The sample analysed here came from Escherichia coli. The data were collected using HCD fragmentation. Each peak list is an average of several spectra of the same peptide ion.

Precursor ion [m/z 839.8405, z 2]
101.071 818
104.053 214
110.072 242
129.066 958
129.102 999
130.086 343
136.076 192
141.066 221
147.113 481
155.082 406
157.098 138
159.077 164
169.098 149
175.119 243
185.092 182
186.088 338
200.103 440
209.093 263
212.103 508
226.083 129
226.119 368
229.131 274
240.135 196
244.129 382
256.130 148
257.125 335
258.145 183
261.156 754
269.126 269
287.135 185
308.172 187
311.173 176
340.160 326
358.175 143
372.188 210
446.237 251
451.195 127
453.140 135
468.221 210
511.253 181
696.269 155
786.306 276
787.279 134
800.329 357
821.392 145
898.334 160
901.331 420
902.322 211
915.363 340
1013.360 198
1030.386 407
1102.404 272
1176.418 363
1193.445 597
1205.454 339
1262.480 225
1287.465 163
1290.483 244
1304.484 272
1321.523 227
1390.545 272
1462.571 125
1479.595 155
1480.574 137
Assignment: GAAGTQYDDSNMGQNK and a sodium ion in place of a proton (+21.982 Da), position not fixed by the fragments, 0.99
Peak assignments:
101.071 a2
104.053 imm. M
129.066 b2
129.102 y1-H2O
130.086 y1-NH3
136.076 imm. Y
141.066 internal-GT-H2O
147.113 y1
159.077 internal-GT
186.088 internal-GQ
200.103 b3
229.131 a4
244.129 y2-NH3
257.125 b4
261.156 y2
269.126 internal-GTQ-H2O
287.135 internal-GTQ
340.160 b5-H2O
358.175 b5
372.188 y3-NH3
446.237 y4
468.221 b6-H2O
786.306 b8
901.331 b9
902.322 b9 13C
1013.360 y9-NH3
1030.386 y9
1102.404 b11
1176.418 y10-NH3
1193.445 y10
1262.480 a13
1290.483 b13
1304.484 y11-NH3
1321.523 y11
1462.571 y13-NH3
1479.595 y13
1480.574 y13 13C